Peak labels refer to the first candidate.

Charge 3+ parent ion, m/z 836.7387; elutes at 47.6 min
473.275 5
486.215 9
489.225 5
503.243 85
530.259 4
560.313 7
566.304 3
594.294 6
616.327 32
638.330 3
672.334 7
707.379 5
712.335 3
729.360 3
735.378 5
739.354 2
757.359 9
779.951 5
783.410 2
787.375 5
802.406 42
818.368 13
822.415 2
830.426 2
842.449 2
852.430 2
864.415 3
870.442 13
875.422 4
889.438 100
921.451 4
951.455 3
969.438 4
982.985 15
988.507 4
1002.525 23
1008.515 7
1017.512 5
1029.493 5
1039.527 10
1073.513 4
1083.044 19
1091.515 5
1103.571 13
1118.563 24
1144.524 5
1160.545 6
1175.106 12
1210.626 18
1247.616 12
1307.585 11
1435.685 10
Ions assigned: 889.44 (y7) | 503.24 (y4) | 802.41 (y6) | 616.33 (y5) | 1002.53 (y8) | 870.44 (b7) | 1103.57 (y9) | 1247.62 (y11) | 757.36 (b6) | 486.22 (y4-17) | 594.29 (b5) | 1017.51 (b8) | 735.38 (PVYLFD internal) | 473.28 (PVYL internal) | 729.36 (a6) | 852.43 (b7-18) | 842.45 (a7) | 739.35 (b6-18)
Rank 1: YFSPVYLFDEGSTISWIPC(+57.02)GR(+14.02) 0.85
PTMs: carbamidomethylation on C19 and methylation on R21
Theoretical neutral mass: 2507.1831 Da
Matched intensity: 61%
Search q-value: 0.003
Protein: Phosphoribulokinase, chloroplastic (At1g32060, P25697)
Position in protein: 271-291
Species: Arabidopsis thaliana
Order taken from the database: Y1-V5, D9-E10, G11-S12, P18-R21

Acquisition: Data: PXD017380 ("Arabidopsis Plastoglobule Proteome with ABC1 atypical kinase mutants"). Species sampled: Arabidopsis thaliana. Sample conditions: strain: Col-0; time: 2.5 weeks growth; medium: soil, 16 hour photoperiod. The digesting enzyme was trypsin. The mass spectrometer was Q Exactive.